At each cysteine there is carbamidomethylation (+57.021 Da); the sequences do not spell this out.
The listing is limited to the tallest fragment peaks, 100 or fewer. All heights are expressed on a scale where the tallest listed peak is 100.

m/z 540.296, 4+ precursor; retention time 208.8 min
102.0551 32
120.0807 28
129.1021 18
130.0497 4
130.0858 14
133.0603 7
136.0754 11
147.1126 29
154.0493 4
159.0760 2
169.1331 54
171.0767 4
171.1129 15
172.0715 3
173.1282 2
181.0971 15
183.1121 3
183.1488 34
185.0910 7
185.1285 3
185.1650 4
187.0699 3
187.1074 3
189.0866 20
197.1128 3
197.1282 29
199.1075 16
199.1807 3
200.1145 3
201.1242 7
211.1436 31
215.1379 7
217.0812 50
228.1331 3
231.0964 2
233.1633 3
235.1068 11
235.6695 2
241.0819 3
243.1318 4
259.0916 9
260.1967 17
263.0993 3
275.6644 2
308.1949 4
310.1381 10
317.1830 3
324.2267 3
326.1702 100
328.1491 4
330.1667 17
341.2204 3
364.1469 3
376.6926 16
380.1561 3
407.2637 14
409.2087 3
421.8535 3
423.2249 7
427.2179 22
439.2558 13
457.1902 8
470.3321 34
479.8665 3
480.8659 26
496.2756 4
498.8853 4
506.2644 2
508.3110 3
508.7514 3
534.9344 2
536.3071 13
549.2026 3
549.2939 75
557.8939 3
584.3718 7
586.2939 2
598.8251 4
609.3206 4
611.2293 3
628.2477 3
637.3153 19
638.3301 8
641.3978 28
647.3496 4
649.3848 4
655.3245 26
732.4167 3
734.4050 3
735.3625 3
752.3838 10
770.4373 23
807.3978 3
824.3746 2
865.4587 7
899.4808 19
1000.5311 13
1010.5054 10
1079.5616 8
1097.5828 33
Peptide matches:
- SELPLDPLPVPTEEGNPLLK (confidence 0.99)
Source protein: Neutral amino acid transporter B(0) (SLC1A5, Q15758)
Residues: 503-522
Order taken from the database: S1-E2, L5-D6, P17-L18
Annotation:
102.0551 → imm E
129.1021 → y1-18
130.0858 → y1-17
147.1126 → y1
159.0760 → internal EG-28
169.1331 → internal PV-28
171.1129 → internal PT-28
172.0715 → internal GN
181.0971 → internal PT-18
183.1488 → internal LP-28
187.0699 → internal EG
189.0866 → a2
197.1282 → internal PV
199.1075 → internal PT
211.1436 → internal LP
215.1379 → internal EL-28
217.0812 → b2
231.0964 → internal TE
235.6695 → y4^2
241.0819 → internal EE-18
243.1318 → internal EL
259.0916 → internal EE
260.1967 → y2
308.1949 → internal PLP
310.1381 → internal PTE-18
324.2267 → internal LPL
326.1702 → internal PLD
328.1491 → internal PTE
330.1667 → b3
407.2637 → internal PLPV
409.2087 → b4-18
423.2249 → internal PLDP
427.2179 → b4
439.2558 → internal LPLD
457.1902 → internal PTEE
470.3321 → y4
536.3071 → internal PLDPL
549.2939 → y10^2
584.3718 → y5
598.8251 → y11^2
637.3153 → b6-18
641.3978 → y6
647.3496 → y12^2
655.3245 → b6
752.3838 → b7
770.4373 → y7
865.4587 → b8
899.4808 → y8
1000.5311 → y9
1079.5616 → y10-18
1097.5828 → y10

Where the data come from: organism=Homo sapiens. The sample: material: colorectal tissue, microdissected cells (FFPE); clinical group: normal mucosa. Proteins were subjected to digestion with trypsin. The fragments were produced by HCD.